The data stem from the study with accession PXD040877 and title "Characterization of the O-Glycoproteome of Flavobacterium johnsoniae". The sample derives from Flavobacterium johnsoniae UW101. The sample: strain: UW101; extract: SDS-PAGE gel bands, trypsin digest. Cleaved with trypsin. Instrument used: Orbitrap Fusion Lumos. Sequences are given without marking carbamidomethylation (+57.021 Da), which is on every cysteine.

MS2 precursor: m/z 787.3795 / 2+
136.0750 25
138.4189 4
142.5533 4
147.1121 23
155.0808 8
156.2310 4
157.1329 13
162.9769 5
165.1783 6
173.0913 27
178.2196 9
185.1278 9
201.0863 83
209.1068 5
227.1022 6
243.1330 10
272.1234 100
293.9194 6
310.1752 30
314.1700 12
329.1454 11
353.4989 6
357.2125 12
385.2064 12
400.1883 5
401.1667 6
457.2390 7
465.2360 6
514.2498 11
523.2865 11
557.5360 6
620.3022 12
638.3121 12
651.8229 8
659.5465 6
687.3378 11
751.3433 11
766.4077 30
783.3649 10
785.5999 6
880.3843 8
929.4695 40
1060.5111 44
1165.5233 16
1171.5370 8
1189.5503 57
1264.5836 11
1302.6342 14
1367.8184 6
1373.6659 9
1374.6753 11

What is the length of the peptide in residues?
Peptide length = 13 residues.

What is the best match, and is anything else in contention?
#1 AEALEMYKDNVYK: firm

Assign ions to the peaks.
147.1121 y1 | 310.1752 y2 | 523.2865 y4 | 638.3121 y5 | 766.4077 y6 | 929.4695 y7 | 465.2360 y7 2+ | 1060.5111 y8 | 1189.5503 y9 | 1302.6342 y10 | 651.8229 y10 2+ | 1373.6659 y11 | 687.3378 y11 2+ | 201.0863 b2 | 272.1234 b3 | 385.2064 b4 | 514.2498 b5 | 1165.5233 b10 | 1264.5836 b11 | 620.3022 y5-H2O | 1171.5370 y9-H2O | 173.0913 a2 | 357.2125 a4 | 157.1329 int AL-CO | 185.1278 int AL | 243.1330 int LE | 314.1700 int EAL | 329.1454 int DNV | 457.2390 int KDNV | 136.0750 imm(Y) | 1374.6753 y11 iso1

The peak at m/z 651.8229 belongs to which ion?
mz=651.8229; ion=y10 2+; description=the last 10 residues (LEMYKDNVYK), charge 2+